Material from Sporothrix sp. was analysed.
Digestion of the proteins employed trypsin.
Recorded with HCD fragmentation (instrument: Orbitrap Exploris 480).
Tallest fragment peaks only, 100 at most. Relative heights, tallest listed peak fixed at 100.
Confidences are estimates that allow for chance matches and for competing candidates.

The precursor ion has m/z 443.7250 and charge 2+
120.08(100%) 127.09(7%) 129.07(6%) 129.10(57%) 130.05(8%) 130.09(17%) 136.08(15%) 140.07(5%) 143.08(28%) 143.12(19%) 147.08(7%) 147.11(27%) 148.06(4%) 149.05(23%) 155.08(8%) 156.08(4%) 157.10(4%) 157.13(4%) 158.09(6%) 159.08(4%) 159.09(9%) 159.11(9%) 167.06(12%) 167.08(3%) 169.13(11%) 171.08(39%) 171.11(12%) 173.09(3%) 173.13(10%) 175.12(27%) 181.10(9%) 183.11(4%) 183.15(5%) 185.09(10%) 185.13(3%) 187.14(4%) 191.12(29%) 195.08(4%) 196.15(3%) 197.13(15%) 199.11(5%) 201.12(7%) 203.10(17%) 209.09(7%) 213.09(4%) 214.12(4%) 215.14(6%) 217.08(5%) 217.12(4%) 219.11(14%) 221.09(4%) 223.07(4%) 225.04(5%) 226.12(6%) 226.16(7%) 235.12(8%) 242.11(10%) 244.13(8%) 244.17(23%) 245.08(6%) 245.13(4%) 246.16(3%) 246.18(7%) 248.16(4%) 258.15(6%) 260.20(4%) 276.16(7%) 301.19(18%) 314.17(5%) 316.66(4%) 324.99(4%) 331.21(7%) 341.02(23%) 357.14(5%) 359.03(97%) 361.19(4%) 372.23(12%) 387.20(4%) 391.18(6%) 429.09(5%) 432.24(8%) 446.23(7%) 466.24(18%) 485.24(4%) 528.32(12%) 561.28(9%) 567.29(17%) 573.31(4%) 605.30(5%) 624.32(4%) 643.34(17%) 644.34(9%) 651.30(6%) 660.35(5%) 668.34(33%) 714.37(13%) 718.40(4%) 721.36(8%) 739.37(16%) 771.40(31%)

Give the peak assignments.
y1 +R	175.12
y4 +GFS	466.24
y5 +T	567.29
y6 +T	668.34
y7 +A	739.37
b2 +FA	219.11
y1-NH3	158.09
y2-NH3	245.13
y7-H2O	721.36
y7-H2O(2+)	361.19
a2	191.12
imm. F	120.08

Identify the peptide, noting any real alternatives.
FATTGFSR - very high

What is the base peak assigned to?
The m/z 120.08 peak is imm. F, meaning the immonium ion of phenylalanine.

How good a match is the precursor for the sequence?
theoretical_mz=443.7245; error=+1.1 ppm.

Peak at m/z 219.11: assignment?
The signal at m/z 219.11 corresponds to b2, namely the first 2 residues (FA), charge 1+.

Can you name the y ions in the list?
y1, y4, y5, y6 and y7.